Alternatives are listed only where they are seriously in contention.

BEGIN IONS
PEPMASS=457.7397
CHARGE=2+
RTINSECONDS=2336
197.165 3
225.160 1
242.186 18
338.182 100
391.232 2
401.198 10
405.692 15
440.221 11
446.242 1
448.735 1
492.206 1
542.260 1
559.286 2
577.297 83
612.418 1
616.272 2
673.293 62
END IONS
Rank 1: LKGYDYR
Confidence: 0.98
PTMs: none
Calculated monoisotopic mass: 913.4658 Da
Share of listed intensity explained: 89%
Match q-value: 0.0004
Order taken from the database: Y4-D5, Y6-R7
Annotated peaks:
y2	338.182
y4	616.272
y5	673.293
y6++	401.198
b2	242.186
b5	577.297
b2-NH3	225.160
b5-H2O	559.286
precursor-H2O++	448.735

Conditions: The sample: organism: acid mine drainage microbial community; material: biofilm; time: time point 0; setting: laboratory bioreactor, 40 °C, aerobic. Proteins were cut into peptides with trypsin. Fragmentation was carried out by CID, with LTQ Orbitrap Velos as the instrument.